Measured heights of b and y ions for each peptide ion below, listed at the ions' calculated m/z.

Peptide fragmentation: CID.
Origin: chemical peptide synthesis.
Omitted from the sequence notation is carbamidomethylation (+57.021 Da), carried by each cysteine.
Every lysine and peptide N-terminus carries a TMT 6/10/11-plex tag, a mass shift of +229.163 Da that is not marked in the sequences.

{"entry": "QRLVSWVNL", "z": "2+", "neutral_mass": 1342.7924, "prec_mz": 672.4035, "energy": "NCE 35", "peakList": [[246.14, 7, "y2"], [345.21, 2, "y3"], [358.23, 5, "b1"], [363.74, 5, "b4²⁺"], [407.26, 10, "b5²⁺"], [500.30, 76, "b6²⁺"], [514.33, 7, "b2"], [549.83, 93, "b7²⁺"], [606.86, 100, "b8²⁺"], [618.32, 2, "y5"], [627.41, 5, "b3"], [726.48, 20, "b4"], [813.51, 10, "b5"], [986.58, 5, "y8"], [999.59, 32, "b6"], [1098.66, 39, "b7"], [1212.71, 2, "b8"]]}

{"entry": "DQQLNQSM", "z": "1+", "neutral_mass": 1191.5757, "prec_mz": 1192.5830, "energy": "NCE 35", "peakList": [[345.20, 8, "b1"], [473.26, 20, "b2"], [601.31, 60, "b3"], [714.40, 54, "b4"], [828.44, 72, "b5"], [848.39, 4, "y7"], [956.50, 100, "b6"], [1043.53, 54, "b7"]]}

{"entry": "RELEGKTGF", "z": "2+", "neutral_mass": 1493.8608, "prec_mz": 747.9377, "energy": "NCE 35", "peakList": [[324.16, 1, "y3"], [341.21, 1, "y4²⁺"], [369.72, 2, "y5²⁺"], [386.27, 18, "b1"], [434.24, 1, "y6²⁺"], [490.78, 1, "y7²⁺"], [515.31, 14, "b2"], [555.31, 1, "y8²⁺"], [586.36, 27, "b6²⁺"], [628.40, 25, "b3"], [636.89, 9, "b7²⁺"], [665.40, 28, "b8²⁺"], [681.41, 6, "y4"], [738.43, 100, "y5"], [757.44, 50, "b4"], [814.46, 4, "b5"], [867.48, 10, "y6"], [980.56, 25, "y7"], [1109.60, 27, "y8"], [1171.72, 1, "b6"]]}

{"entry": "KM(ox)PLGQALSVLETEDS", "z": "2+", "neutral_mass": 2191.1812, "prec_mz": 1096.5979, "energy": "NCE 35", "peakList": [[587.43, 17, "b1"], [657.40, 30, "b8²⁺"], [693.29, 9, "y6"], [700.92, 30, "b9²⁺"], [734.46, 13, "b2"], [750.45, 26, "b10²⁺"], [792.36, 4, "y7"], [807.00, 39, "b11²⁺"], [831.52, 4, "b3"], [871.52, 61, "b12²⁺"], [879.39, 4, "y8"], [922.04, 17, "b13²⁺"], [944.60, 13, "b4"], [986.56, 35, "b14²⁺"], [992.48, 4, "y9"], [1001.62, 9, "b5"], [1044.08, 100, "b15²⁺"], [1129.68, 9, "b6"], [1200.72, 9, "b7"], [1313.80, 17, "b8"], [1400.83, 9, "b9"], [1458.73, 9, "y14"], [1499.90, 9, "b10"]]}

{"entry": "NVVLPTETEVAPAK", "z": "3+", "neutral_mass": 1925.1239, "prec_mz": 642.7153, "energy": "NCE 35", "peakList": [[272.69, 4, "y3²⁺"], [308.21, 1, "y4²⁺"], [344.21, 2, "b1"], [357.74, 1, "y5²⁺"], [376.28, 21, "y1"], [422.26, 2, "y6²⁺"], [443.28, 1, "b2"], [447.31, 7, "y2"], [472.78, 11, "y7²⁺"], [537.31, 12, "y8²⁺"], [542.35, 28, "b3"], [544.37, 100, "y3"], [615.40, 40, "y4"], [636.36, 5, "y10²⁺"], [655.43, 18, "b4"], [692.90, 17, "y11²⁺"], [714.47, 13, "y5"], [742.43, 7, "y12²⁺"], [752.49, 5, "b5"], [791.97, 3, "y13²⁺"], [843.51, 7, "y6"], [853.53, 4, "b6"], [944.56, 1, "y7"], [982.58, 2, "b7"], [1212.67, 2, "b9"]]}

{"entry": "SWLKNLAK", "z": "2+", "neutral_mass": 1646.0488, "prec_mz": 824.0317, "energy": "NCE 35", "peakList": [[317.20, 25, "b1"], [376.28, 100, "y1"], [447.31, 60, "y2"], [487.32, 5, "b4²⁺"], [503.28, 45, "b2"], [516.35, 15, "y5²⁺"], [544.34, 30, "b5²⁺"], [560.40, 30, "y3"], [572.89, 20, "y6²⁺"], [600.88, 50, "b6²⁺"], [616.37, 30, "b3"], [636.40, 35, "b7²⁺"], [665.93, 90, "y7²⁺"], [674.44, 100, "y4"], [973.62, 65, "b4"], [1031.70, 80, "y5"], [1087.67, 60, "b5"], [1144.78, 45, "y6"], [1200.75, 60, "b6"], [1271.79, 75, "b7"], [1330.86, 35, "y7"]]}

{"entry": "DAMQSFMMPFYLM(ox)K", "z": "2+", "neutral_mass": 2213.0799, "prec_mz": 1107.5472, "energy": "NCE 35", "peakList": [[345.20, 8, "b1"], [376.28, 6, "y1"], [416.23, 7, "b2"], [523.31, 2, "y2"], [547.27, 14, "b3"], [636.40, 4, "y3"], [675.33, 22, "b4"], [762.37, 23, "b5"], [799.46, 8, "y4"], [909.43, 32, "b6"], [946.53, 3, "y5"], [1040.47, 66, "b7"], [1043.58, 78, "y6"], [1171.51, 100, "b8"], [1174.62, 24, "y7"], [1268.57, 1, "b9"], [1305.66, 17, "y8"], [1415.64, 10, "b10"], [1452.73, 9, "y9"], [1539.76, 13, "y10"], [1578.70, 9, "b11"], [1667.82, 6, "y11"], [1691.78, 9, "b12"], [1798.86, 4, "y12"], [1838.82, 4, "b13"], [1869.90, 5, "y13"]]}

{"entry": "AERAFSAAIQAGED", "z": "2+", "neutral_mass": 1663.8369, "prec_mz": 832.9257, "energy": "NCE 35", "peakList": [[301.21, 3, "b1"], [320.11, 1, "y3"], [391.15, 3, "y4"], [430.25, 5, "b2"], [481.77, 8, "b7²⁺"], [517.29, 27, "b8²⁺"], [519.20, 6, "y5"], [573.83, 33, "b9²⁺"], [586.35, 6, "b3"], [632.29, 3, "y6"], [637.86, 100, "b10²⁺"], [657.39, 3, "b4"], [673.37, 52, "b11²⁺"], [682.83, 2, "y13²⁺"], [701.89, 41, "b12²⁺"], [703.33, 3, "y7"], [766.41, 100, "b13²⁺"], [774.36, 6, "y8"], [804.46, 14, "b5"], [861.39, 1, "y9"], [891.49, 6, "b6"], [962.53, 14, "b7"], [1008.46, 1, "y10"], [1033.56, 29, "b8"], [1146.65, 49, "b9"], [1235.60, 6, "y12"], [1274.71, 18, "b10"], [1345.74, 4, "b11"], [1364.64, 3, "y13"], [1402.76, 2, "b12"]]}

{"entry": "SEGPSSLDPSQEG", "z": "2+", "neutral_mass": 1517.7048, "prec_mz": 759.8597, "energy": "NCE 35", "peakList": [[317.20, 1, "b1"], [333.14, 2, "y3"], [420.17, 1, "y4"], [446.24, 4, "b2"], [503.27, 2, "b3"], [517.23, 61, "y5"], [632.25, 33, "y6"], [687.35, 18, "b5"], [745.34, 3, "y7"], [774.38, 4, "b6"], [832.37, 5, "y8"], [887.47, 44, "b7"], [1002.49, 100, "b8"], [1016.45, 2, "y10"], [1073.47, 4, "y11"], [1099.55, 2, "b9"], [1186.58, 3, "b10"], [1202.52, 1, "y12"], [1314.64, 7, "b11"]]}

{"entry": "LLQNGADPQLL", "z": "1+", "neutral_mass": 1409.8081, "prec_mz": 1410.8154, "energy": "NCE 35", "peakList": [[456.34, 2, "b2"], [584.40, 4, "b3"], [698.44, 4, "b4"], [755.46, 3, "b5"], [826.50, 6, "b6"], [941.53, 100, "b7"], [1068.57, 1, "y10"], [1166.64, 8, "b9"], [1279.72, 15, "b10"]]}

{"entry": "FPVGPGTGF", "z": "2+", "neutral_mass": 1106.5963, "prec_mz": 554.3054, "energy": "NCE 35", "peakList": [[166.09, 2, "y1"], [223.11, 7, "y2"], [324.16, 4, "y3"], [377.24, 31, "b1"], [478.23, 41, "y5"], [535.25, 94, "y6"], [573.36, 100, "b3"], [630.38, 46, "b4"], [731.37, 33, "y8"], [784.46, 8, "b6"], [885.50, 18, "b7"], [942.52, 6, "b8"]]}